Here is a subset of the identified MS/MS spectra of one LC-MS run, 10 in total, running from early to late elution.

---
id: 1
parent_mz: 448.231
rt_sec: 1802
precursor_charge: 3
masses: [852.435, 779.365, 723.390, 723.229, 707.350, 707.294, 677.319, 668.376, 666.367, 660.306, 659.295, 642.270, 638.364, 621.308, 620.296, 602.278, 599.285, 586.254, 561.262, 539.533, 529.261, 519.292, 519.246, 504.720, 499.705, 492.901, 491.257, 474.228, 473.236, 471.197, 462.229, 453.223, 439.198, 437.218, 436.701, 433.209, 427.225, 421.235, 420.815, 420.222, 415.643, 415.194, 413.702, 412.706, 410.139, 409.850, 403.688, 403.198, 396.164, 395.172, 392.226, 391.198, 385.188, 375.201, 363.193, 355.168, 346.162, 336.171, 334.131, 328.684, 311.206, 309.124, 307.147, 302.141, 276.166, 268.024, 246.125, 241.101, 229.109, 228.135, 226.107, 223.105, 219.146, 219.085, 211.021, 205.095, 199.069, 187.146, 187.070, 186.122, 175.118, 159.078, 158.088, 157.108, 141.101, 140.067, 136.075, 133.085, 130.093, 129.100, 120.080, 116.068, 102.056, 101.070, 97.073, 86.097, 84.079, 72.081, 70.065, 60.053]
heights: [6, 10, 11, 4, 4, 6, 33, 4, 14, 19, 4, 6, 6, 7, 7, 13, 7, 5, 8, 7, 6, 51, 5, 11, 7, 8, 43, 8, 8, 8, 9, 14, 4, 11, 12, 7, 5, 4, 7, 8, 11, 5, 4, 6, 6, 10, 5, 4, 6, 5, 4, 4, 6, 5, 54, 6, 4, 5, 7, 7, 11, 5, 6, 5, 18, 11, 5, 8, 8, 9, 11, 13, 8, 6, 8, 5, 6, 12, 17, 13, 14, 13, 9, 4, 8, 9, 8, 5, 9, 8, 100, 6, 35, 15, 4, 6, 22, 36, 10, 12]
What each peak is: 175.118 y1 +R | 276.166 y2 +T | 363.193 y3 +S | 491.257 y4 +Q | 620.296 y5 +E | 677.319 y6 +G | 412.706 y7++ +F | 462.229 y8++ +V | 420.222 b3 +KYQ | 519.292 b4 +V | 666.367 b5 +F | 723.390 b6 +G | 852.435 b7 +E | 157.108 y1-H2O | 474.228 y4-NH3 | 602.278 y5-H2O | 302.141 y5-NH3++ | 660.306 y6-NH3 | 403.688 y7-H2O++ | 453.223 y8-H2O++ | 599.285 y10-NH3++ | 403.198 b3-NH3 | 392.226 a3 | 638.364 a5 | 159.078 internal GE-CO | 187.070 internal GE | 205.095 internal FG | 228.135 internal QV | 375.201 internal QVF | 391.198 internal YQV | 433.209 internal VFGE | 72.081 immonium V | 84.079 immonium K-NH3 | 101.070 immonium Q | 102.056 immonium E | 120.080 immonium F | 136.075 immonium Y
Peptide: KYQVFGEQSTR - very high
Matched intensity: 58%; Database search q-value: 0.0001

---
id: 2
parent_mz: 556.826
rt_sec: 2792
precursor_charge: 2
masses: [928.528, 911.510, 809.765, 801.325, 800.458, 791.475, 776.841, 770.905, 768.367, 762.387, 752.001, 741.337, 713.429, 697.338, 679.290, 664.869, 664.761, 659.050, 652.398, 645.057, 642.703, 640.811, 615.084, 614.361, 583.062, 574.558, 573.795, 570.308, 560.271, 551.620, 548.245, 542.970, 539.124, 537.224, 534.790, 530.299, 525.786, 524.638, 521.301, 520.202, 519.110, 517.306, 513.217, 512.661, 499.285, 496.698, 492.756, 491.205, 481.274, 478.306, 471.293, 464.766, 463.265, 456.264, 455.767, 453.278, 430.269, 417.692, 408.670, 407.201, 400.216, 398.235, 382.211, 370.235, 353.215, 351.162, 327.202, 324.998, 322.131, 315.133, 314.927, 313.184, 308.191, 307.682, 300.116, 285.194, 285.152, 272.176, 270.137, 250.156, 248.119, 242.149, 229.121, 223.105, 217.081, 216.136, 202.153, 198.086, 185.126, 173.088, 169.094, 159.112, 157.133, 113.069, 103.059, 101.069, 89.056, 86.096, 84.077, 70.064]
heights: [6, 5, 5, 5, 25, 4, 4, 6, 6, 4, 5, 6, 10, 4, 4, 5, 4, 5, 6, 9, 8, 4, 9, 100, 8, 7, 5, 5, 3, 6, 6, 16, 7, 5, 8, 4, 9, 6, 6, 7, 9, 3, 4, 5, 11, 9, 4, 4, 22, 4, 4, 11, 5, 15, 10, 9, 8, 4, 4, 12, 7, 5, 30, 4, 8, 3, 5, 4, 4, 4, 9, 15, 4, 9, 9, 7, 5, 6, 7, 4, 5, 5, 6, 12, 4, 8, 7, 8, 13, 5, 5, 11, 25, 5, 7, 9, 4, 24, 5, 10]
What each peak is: 430.269 y4 | 517.306 y5 +S | 614.361 y6 +P | 307.682 y6++ | 713.429 y7 +V | 800.458 y8 +S | 928.528 y9 +Q | 464.766 y9++ | 521.301 y10++ +L | 185.126 b2 +AL | 313.184 b3 +Q | 400.216 b4 +S | 499.285 b5 +V | 250.156 y5-H2O++ | 911.510 y9-NH3 | 455.767 y9-H2O++ | 382.211 b4-H2O | 481.274 b5-H2O | 157.133 a2 | 285.194 a3 | 471.293 a5 | 242.149 internal LQ | 70.064 immonium P | 86.096 immonium L/I
Peptide: ALQSVPSALAR - very high
Matched intensity: 44%; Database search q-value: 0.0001

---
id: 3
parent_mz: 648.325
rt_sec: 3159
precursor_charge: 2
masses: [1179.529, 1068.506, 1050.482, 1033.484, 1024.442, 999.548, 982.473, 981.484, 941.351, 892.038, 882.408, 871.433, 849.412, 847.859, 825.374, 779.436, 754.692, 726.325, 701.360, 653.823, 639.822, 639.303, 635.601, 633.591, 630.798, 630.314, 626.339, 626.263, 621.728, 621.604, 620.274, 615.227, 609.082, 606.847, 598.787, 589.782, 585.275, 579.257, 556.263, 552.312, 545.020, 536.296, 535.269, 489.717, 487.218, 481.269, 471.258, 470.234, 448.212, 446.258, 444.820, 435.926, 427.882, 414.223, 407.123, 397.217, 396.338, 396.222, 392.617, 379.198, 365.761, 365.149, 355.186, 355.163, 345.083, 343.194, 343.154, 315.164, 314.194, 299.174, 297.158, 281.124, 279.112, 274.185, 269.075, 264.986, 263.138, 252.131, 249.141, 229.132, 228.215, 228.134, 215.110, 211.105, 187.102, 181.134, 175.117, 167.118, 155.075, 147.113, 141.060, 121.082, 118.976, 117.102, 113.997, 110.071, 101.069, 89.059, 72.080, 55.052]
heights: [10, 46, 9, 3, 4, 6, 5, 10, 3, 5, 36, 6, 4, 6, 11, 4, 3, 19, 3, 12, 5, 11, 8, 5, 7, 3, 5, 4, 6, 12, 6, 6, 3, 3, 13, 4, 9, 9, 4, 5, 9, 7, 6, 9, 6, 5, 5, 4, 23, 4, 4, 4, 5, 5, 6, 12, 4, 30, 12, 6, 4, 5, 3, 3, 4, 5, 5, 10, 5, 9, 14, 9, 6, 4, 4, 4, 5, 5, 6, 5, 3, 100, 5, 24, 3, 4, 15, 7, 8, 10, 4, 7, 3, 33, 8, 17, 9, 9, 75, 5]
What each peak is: 175.117 y1 +R | 448.212 y4 +GSE | 579.257 y5 +M | 726.325 y6 +F | 825.374 y7 +V | 882.408 y8 +G | 981.484 y9 +V | 1068.506 y10 +S | 598.787 y11++ +Q | 228.134 b2 +VQ | 315.164 b3 +S | 471.258 b5 +VG | 1050.482 y10-H2O | 1179.529 y11-NH3 | 589.782 y11-H2O++ | 211.105 b2-NH3 | 297.158 b3-H2O | 396.222 b4-H2O | 552.312 b6-H2O | 343.194 internal SVGV | 72.080 immonium V
Peptide: VQSVGVFMGSER - very high
Matched intensity: 49%; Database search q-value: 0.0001

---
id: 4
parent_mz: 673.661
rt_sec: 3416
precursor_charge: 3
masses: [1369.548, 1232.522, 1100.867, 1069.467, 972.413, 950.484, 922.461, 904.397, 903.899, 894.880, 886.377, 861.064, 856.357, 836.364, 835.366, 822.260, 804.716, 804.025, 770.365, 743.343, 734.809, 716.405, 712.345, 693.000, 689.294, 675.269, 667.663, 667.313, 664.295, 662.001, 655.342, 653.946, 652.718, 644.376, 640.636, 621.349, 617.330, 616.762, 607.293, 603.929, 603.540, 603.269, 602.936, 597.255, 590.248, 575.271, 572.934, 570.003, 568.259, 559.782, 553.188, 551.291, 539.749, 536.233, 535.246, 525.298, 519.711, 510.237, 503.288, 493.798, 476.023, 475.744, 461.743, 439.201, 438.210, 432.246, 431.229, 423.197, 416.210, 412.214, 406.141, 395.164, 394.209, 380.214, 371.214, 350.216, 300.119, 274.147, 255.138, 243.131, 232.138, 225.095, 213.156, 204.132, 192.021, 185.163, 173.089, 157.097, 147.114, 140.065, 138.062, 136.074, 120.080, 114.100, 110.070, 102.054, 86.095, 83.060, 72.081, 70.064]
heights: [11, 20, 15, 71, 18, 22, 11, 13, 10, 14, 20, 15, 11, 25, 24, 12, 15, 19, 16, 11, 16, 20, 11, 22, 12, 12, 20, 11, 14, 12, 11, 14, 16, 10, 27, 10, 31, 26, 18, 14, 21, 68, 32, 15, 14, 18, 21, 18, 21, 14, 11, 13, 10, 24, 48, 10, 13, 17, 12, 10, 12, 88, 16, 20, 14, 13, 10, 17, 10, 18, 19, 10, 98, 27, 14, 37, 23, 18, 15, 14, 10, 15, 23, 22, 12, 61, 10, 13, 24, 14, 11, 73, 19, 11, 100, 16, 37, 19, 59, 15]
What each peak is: 607.293 y5 | 770.365 y6 +Y | 972.413 y8 +SD | 1069.467 y9 +P | 535.246 y9++ | 1232.522 y10 +Y | 616.762 y10++ | 835.366 y14++ | 903.899 y15++ +H | 602.936 y15+++ | 213.156 b2 +VL | 350.216 b3 +H | 551.291 b5 +SN | 394.209 b7++ +VH | 950.484 b8 +Y | 475.744 b8++ | 255.138 y2-NH3 | 894.880 y15-H2O++ | 185.163 a2 | 667.663 parent-H2O+++ | 225.095 internal HS | 70.064 immonium P | 72.081 immonium V | 86.095 immonium L/I | 110.070 immonium H | 120.080 immonium F | 136.074 immonium Y | 603.269 y15+++ 13C | 904.397 y15++ 13C
Peptide: VLHSNVHYPSDYGFMPR - very high
Matched intensity: 50%; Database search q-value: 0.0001

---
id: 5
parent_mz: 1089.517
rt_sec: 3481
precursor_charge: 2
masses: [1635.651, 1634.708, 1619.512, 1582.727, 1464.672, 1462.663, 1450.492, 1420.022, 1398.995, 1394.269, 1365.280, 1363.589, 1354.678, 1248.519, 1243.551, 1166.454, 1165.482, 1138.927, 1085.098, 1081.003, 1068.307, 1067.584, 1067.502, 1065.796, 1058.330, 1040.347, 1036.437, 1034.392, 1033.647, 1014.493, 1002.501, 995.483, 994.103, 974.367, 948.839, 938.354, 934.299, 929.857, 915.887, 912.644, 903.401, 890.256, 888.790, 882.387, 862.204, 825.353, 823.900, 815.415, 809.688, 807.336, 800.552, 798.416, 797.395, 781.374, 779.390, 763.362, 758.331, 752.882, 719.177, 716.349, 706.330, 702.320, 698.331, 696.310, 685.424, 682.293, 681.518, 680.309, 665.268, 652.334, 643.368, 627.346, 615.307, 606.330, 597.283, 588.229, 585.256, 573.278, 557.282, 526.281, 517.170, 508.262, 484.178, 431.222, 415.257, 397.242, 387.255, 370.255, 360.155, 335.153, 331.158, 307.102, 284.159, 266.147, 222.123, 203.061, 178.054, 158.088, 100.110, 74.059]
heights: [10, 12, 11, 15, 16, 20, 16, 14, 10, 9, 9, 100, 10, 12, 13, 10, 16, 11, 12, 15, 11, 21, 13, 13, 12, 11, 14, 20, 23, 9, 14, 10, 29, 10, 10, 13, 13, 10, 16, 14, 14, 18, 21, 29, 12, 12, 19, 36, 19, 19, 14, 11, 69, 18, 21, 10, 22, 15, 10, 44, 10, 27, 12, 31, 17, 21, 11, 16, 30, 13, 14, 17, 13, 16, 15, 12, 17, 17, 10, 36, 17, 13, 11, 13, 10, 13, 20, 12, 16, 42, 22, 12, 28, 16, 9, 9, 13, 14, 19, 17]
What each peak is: 335.153 y2 +C[+57.0215]R | 696.310 y5 +PTY | 825.353 y6 +E | 1165.482 y9 +PNE | 1363.589 y11 +PT | 682.293 y11++ | 1462.663 y12 +V | 1634.708 y14 +GD | 882.387 y15++ +E | 415.257 b4 | 716.349 b7 +EGD | 815.415 b8 +V | 807.336 y6-H2O | 1248.519 y10-H2O | 284.159 b3-H2O | 397.242 b4-H2O | 526.281 b5-H2O | 698.331 b7-H2O | 797.395 b8-H2O | 1464.672 b14-H2O | 1081.003 parent-NH3++ | 74.059 immonium T
Peptide: LSTIEGDVPTPNEEPTYC[+57.0215]R - high
Matched intensity: 35%; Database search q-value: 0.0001

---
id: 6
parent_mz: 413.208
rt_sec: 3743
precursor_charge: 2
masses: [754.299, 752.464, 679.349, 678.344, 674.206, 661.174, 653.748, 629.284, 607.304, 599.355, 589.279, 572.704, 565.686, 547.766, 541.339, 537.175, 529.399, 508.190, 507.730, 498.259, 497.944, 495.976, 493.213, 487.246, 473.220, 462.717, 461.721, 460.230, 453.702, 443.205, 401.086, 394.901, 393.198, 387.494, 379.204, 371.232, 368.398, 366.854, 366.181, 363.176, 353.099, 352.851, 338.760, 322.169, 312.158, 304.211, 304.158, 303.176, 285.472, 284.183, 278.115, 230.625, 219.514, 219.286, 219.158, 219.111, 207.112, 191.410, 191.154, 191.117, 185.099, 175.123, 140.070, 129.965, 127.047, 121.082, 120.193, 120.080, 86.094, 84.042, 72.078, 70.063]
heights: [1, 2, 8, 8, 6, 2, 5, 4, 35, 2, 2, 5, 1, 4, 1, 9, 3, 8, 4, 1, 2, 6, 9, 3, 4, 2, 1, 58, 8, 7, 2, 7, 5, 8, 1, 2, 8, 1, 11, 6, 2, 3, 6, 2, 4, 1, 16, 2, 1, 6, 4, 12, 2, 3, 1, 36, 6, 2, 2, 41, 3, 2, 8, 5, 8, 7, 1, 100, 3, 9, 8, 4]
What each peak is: 363.176 y3 +GMR | 460.230 y4 +P | 230.625 y4++ | 607.304 y5 +F | 304.158 y5++ | 678.344 y6 +A | 219.111 b2 +FA | 366.181 b3 +F | 443.205 y4-NH3 | 191.117 a2 | 70.063 immonium P | 120.080 immonium F | 121.082 immonium F 13C
Peptide: FAFPGMR - high
Matched intensity: 59%; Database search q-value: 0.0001

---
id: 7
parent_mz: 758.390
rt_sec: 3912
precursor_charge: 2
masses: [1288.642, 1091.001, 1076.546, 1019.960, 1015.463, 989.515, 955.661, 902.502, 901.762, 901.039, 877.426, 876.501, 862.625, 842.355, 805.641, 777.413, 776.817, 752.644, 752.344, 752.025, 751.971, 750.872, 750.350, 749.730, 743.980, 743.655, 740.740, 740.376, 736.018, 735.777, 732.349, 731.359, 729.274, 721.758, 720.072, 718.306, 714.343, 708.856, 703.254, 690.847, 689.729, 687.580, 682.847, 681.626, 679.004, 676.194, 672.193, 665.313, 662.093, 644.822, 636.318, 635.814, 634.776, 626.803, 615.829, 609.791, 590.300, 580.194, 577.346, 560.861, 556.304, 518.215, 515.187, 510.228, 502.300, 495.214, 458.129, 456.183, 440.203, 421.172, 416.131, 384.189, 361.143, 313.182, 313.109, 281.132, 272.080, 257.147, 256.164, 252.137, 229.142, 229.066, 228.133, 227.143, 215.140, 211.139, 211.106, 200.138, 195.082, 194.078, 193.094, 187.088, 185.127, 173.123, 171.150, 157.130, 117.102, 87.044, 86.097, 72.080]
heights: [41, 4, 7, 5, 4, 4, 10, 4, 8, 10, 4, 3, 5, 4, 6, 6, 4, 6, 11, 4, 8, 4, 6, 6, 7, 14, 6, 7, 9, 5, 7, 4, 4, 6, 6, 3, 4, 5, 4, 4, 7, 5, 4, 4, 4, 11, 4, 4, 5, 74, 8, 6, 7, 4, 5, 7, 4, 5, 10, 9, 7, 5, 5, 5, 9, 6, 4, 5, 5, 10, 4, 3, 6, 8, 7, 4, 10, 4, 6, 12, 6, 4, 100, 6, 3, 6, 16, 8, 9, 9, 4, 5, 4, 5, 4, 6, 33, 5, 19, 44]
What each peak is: 502.300 y4 | 902.502 y8 | 989.515 y9 +S | 1076.546 y10 +S | 1288.642 y12 +PD | 644.822 y12++ | 708.856 y13++ +Q | 228.133 b2 +VQ | 635.814 y12-H2O++ | 636.318 y12-NH3++ | 211.106 b2-NH3 | 510.228 b5-NH3 | 200.138 a2 | 72.080 immonium V | 86.097 immonium L/I
Peptide: VQPDSSSLAEVLDR - high
Matched intensity: 40%; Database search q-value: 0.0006

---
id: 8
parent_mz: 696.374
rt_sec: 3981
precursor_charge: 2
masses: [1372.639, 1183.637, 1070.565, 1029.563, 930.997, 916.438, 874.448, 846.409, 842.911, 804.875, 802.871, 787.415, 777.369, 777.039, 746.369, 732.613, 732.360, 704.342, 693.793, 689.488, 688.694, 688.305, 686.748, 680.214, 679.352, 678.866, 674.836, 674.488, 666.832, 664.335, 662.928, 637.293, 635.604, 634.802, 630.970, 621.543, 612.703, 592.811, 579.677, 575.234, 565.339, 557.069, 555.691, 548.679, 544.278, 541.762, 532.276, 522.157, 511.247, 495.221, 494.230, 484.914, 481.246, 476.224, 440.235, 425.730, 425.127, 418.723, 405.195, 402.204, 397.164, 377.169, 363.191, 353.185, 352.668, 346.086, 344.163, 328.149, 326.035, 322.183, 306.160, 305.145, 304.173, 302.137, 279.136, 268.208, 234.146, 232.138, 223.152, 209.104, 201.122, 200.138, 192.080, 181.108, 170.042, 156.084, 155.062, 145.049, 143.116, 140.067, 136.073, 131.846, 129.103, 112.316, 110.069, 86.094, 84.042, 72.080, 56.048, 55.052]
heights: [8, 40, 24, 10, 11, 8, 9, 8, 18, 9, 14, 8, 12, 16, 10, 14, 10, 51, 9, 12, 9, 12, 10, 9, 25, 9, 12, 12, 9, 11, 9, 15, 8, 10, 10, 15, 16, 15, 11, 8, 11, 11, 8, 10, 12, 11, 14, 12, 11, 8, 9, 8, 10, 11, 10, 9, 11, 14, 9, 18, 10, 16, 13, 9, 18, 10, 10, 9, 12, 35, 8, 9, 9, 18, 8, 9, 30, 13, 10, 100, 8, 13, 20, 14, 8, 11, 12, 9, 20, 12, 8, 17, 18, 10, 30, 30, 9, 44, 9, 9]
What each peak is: 234.146 y2 +SK | 363.191 y3 +E | 1070.565 y9 | 1183.637 y10 +L | 209.104 b2 +AH | 322.183 b3 +L | 746.369 b6 +FNY | 1029.563 b9 +LGI | 129.103 y1-H2O | 304.173 b3-H2O | 181.108 a2 | 86.094 immonium L/I | 110.069 immonium H
Peptide: AHLFNYLGIESK - high
Matched intensity: 25%; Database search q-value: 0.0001

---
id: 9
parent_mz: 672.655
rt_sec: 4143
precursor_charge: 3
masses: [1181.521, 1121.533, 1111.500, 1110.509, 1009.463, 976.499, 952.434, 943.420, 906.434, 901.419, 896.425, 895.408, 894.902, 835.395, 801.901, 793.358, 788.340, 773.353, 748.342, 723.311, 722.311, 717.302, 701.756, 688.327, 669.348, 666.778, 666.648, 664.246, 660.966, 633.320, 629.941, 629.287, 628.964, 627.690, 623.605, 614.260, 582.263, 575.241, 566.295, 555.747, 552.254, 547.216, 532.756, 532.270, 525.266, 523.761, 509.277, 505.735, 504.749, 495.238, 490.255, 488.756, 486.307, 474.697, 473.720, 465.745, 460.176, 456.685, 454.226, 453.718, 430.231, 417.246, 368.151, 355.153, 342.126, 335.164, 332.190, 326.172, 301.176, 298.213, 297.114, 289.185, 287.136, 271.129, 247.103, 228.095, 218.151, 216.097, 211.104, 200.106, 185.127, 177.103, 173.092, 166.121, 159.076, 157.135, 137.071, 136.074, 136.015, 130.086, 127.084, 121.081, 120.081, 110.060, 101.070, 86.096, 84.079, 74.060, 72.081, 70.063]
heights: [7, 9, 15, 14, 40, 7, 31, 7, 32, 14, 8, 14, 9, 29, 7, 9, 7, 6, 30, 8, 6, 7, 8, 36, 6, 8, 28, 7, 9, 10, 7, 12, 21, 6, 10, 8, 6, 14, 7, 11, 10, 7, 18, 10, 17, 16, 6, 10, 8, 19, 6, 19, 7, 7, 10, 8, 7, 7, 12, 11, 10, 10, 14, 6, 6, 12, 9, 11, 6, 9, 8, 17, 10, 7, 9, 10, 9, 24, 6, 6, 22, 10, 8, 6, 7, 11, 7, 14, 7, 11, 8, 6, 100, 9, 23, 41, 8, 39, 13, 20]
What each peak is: 74.060 y1++ +K | 218.151 y2 +A | 289.185 y3 +A | 417.246 y4 +Q | 633.320 y6 +SE | 748.342 y7 +D | 895.408 y8 +F | 952.434 y9 +G | 1009.463 y10 +G | 1110.509 y11 +T | 555.747 y11++ | 1181.521 y12 +A | 326.172 b3 +IPD | 454.226 b5 +GA | 525.266 b6 +A | 688.327 b7 +Y | 835.395 b8 +F | 906.434 b9 +A | 1121.533 b12 +TGG | 130.086 y1-NH3 | 582.263 y12-H2O++ | 773.353 y15-NH3++ | 894.902 y18-NH3++ | 943.420 y19-NH3++ | 666.648 parent-H2O+++ | 159.076 internal TG | 173.092 internal AT | 216.097 internal TGG | 287.136 internal ATGG | 575.241 internal PDGAAY | 70.063 immonium P | 86.096 immonium L/I | 101.070 immonium Q | 120.081 immonium F | 136.074 immonium Y
Peptide: IPDGAAYFATGGFDSEQAAK - very high
Matched intensity: 54%; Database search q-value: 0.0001

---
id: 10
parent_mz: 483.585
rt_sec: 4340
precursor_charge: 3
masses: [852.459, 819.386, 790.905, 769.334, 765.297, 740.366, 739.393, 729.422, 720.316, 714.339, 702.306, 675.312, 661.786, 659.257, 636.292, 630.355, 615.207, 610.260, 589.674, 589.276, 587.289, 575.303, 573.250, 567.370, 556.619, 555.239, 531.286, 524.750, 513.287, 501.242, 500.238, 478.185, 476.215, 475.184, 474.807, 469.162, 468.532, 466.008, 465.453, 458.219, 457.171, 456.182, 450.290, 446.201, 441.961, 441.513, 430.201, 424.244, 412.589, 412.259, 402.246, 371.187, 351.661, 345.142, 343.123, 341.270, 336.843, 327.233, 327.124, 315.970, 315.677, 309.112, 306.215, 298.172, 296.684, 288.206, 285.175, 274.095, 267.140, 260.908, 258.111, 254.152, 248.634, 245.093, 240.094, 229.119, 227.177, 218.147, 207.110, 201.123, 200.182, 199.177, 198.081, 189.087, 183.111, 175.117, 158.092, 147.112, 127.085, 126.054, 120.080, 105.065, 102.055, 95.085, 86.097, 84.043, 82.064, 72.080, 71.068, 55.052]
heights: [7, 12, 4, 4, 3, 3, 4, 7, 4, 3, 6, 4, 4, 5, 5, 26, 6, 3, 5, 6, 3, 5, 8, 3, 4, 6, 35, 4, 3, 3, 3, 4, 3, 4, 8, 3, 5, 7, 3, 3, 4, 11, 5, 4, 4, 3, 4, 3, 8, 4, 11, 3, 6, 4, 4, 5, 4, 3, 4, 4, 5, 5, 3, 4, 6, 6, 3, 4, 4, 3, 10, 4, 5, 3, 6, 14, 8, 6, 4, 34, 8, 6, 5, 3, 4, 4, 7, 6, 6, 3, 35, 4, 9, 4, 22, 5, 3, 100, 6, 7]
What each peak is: 175.117 y1 +R | 288.206 y2 +L | 402.246 y3 +N | 531.286 y4 +E | 630.355 y5 +V | 315.677 y5++ | 729.422 y6 +V | 229.119 b2 +DL | 573.250 b5 +EQS | 720.316 b6 +F | 819.386 b7 +V | 158.092 y1-NH3 | 555.239 b5-H2O | 702.306 b6-H2O | 201.123 a2 | 345.142 internal EQS | 72.080 immonium V | 84.043 immonium E-H2O | 86.097 immonium L/I | 102.055 immonium E | 120.080 immonium F
Peptide: DLEQSFVVENLR - very high
Matched intensity: 50%; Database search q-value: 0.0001

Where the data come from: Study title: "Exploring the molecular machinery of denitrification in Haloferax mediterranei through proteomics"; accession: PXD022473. Sampled organism(s): Haloferax mediterranei ATCC 33500. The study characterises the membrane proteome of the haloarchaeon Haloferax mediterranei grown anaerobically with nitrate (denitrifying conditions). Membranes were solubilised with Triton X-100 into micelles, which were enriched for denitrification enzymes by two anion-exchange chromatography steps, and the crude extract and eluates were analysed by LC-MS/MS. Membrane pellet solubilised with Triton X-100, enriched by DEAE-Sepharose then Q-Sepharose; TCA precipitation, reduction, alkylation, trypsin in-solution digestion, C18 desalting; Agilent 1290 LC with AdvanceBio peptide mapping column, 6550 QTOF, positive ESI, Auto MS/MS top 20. Experimental condition: strain: R-4 (ATCC 33500); material: membrane fraction (detergent micelles); genotype: wild type; treatment: anaerobic with 50 mM nitrate (denitrifying); time: 6 days anaerobic incubation; medium: 20% salt water with 0.5% yeast extract; extract: Triton X-100 solubilised membrane proteins; method: reversed-phase peptide LC, positive ESI QTOF, Auto MS/MS. Cleaved with trypsin. Fragment ions were generated by CID.